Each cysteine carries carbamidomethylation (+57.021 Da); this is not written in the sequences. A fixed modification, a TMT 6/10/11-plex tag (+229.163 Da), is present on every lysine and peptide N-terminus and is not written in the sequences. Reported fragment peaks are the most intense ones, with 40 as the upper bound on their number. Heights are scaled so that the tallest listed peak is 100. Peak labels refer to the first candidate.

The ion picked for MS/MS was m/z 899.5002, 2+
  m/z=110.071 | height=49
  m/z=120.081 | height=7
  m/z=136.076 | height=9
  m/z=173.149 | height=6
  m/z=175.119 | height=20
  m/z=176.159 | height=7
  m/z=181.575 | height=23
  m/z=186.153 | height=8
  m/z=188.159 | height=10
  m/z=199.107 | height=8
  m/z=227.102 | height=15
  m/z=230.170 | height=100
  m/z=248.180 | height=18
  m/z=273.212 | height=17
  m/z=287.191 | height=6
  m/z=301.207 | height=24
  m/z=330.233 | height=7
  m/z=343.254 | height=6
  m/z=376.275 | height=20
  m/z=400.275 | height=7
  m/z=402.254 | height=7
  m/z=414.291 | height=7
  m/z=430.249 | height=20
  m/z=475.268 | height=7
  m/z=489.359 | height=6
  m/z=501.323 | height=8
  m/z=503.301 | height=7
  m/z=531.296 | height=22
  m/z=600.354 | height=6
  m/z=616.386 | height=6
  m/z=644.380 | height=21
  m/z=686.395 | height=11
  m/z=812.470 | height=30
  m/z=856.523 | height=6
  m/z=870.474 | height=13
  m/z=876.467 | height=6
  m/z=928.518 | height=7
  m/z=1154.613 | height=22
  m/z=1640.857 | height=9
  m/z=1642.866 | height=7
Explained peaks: [(175.119, "y1"), (686.395, "y6"), (928.518, "y8"), (1154.613, "y10"), (301.207, "b1"), (430.249, "b2"), (531.296, "b3"), (644.380, "b4"), (870.474, "b6"), (273.212, "a1"), (402.254, "a2"), (503.301, "a3"), (616.386, "a4"), (230.170, "whole tag")]
Peptide call: AETLPEIEAQLAQR [0.99]
Elemental formula: C75[13C]4H133N20[15N]O26; Error: +1.3 ppm; Explained intensity: 50%; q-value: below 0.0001; Protein: Liprin-alpha-3 (Ppfia3, P60469); Measured neutral mass: 1796.986 Da

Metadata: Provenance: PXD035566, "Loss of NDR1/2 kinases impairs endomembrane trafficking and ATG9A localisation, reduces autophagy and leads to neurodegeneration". The sample was sourced from Mus musculus. The study asks how loss of the kinases NDR1 and NDR2 in neurons affects brain proteostasis, endocytosis and autophagy. Hippocampi from five neuron-specific Ndr1/2 double knockout mice and five control littermates at postnatal day 20 were TMT 10-plex labelled and analysed for total proteome and phosphoproteome. Only two runs are deposited: one high-pH fraction of the total proteome acquired with two fragmentation methods. Proteins were subjected to digestion with trypsin. Spectra were recorded on Orbitrap Eclipse using HCD fragmentation.